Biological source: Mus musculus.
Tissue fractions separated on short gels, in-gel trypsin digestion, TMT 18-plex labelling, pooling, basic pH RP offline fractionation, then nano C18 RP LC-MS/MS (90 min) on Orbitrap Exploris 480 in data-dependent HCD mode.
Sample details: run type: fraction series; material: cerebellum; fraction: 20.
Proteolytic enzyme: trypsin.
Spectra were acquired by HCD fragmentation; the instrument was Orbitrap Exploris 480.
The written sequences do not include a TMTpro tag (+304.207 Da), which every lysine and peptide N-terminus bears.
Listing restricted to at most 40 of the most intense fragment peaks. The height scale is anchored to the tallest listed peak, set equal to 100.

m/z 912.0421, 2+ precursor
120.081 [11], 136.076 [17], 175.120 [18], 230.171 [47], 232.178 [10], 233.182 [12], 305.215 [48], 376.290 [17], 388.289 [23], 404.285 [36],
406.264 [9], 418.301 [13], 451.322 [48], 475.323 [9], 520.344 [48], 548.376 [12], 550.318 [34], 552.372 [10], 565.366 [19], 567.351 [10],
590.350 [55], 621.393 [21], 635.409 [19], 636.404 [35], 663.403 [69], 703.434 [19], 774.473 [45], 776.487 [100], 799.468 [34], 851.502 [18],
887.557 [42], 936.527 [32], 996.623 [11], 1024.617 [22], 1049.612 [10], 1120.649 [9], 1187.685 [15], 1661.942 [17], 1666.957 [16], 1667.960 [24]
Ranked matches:
#1 VADIALHYANK, 0.99
Mods: only the fixed ones
Formula: C71[13C]14H137N17[15N]4O22
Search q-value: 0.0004
Labelled peaks: 136.076 is imm(Y), 305.215 is intact tag, 376.290 is a1, 404.285 is b1, 451.322 is y1, 475.323 is b2, 565.366 is y2, 590.350 is b3, 636.404 is y3, 703.434 is b4, 774.473 is b5, 799.468 is y4, 887.557 is b6, 936.527 is y5, 996.623 is a7, 1024.617 is b7, 1049.612 is y6, 1120.649 is y7, 1187.685 is b8